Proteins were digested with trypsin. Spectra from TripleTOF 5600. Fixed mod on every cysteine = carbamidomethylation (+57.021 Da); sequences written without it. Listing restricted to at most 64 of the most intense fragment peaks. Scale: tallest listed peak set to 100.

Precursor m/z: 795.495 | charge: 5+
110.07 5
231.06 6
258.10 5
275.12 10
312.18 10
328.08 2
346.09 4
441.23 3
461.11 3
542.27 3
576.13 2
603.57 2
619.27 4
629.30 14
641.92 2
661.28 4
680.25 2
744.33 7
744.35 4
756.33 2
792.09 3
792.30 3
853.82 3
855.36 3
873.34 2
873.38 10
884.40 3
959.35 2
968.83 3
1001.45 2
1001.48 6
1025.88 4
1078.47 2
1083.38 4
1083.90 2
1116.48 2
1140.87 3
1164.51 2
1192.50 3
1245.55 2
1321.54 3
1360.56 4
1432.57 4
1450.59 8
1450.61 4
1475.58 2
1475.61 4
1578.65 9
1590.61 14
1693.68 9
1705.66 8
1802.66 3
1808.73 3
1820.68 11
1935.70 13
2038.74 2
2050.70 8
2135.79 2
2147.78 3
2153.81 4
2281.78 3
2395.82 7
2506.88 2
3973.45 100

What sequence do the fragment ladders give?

The uncharged mass of the precursor at m/z 795.495 (5+) is 3972.439 Da.

y ladder (C-terminus first), start = water + proton (19.018):
y2 312.18: +293.16 = a gap that may be H + R (this step gives no order)
y3 441.23: +129.05 = E
y4 542.27: +101.04 = T
y5 629.30: +87.03 = S
y6 744.33: +115.03 = D
y7 873.38: +129.05 = E
y8 1001.48: +128.10 = K
y10 1245.55: +244.07 = a gap that may be D + E, or M(+15.99) + P (this step gives no order)
y(n) 1475.58: +230.03 = a gap that this step does not resolve
y(n) 1590.61: +115.03 = D
y(n) 1820.68: +230.07 = a mass that would fit D + D
y(n) 1935.70: +115.02 = D
y(n) 2395.82: +460.12 = a gap that this step does not resolve
From the last y ion to the whole peptide (MH+): 1577.63 = a gap that this step does not resolve

b ions in order from the N-terminus, measured from a proton (1.007):
b2 275.12: +274.11 = a mass that would fit H + H
b(n) 756.33: +481.21 = a gap that this step does not resolve
b(n) 1078.47: +322.14 = a gap that this step does not resolve
b(n) 1192.50: +114.03 = N
b(n) 1321.54: +129.04 = E
b(n) 1450.59: +129.05 = E
b(n) 1578.65: +128.06 = Q
b(n) 1693.68: +115.03 = D
b(n) 2038.74: +345.06 = a gap that this step does not resolve

Partial sequence: [274.11 Da][481.21 Da][322.14 Da]NEEQD[345.06 Da]D[230.07 Da]D[230.03 Da][244.07 Da]KEDSTE[293.16 Da].

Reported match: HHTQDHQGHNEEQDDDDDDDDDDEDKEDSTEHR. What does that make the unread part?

The gap of 274.11 is HH, calculated 274.118.
The gap of 481.21 is TQDH, calculated 481.192.
The gap of 322.14 is QGH, calculated 322.139.
The gap of 345.06 is DDD, calculated 345.081.
The gap of 230.07 is DD, calculated 230.054.
The gap of 230.03 is DD, calculated 230.054.
The gap of 244.07 is ED, calculated 244.070.
The gap of 293.16 is HR, calculated 293.160.
Its calculated mass is 3972.432 Da, and the precursor gives 3972.439.

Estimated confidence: firm
Peak identities: 312.18 is y2; 441.23 is y3; 542.27 is y4; 629.30 is y5; 744.33 is y6; 873.38 is y7; 1001.48 is y8; 1116.48 is y9; 1245.55 is y10; 1360.56 is y11; 1475.58 is y12; 1590.61 is y13; 1705.66 is y14; 1820.68 is y15; 1935.70 is y16; 2050.70 is y17; 1025.88 is y17^2; 1083.38 is y18^2; 1140.87 is y19^2; 2395.82 is y20; 275.12 is b2; 756.33 is b6; 1078.47 is b9; 1192.50 is b10; 1321.54 is b11; 661.28 is b11^2; 1450.59 is b12; 1578.65 is b13; 1693.68 is b14; 1808.73 is b15; 603.57 is b15^3; 641.92 is b16^3; 2038.74 is b17; 680.25 is b17^3; 2153.81 is b18; 855.36 is y7-H2O; 1802.66 is y15-H2O; 959.35 is y16-H2O^2; 2147.78 is y18-H2O; 2506.88 is y21-NH3; 1432.57 is b12-H2O; 2135.79 is b18-H2O; 1164.51 is a10; 792.09 is parent-NH3^5; 3973.45 is parent; 231.06 is internal-DD; 461.11 is internal-DDDD; 110.07 is immonium H; 792.30 is parent-NH3^5 13C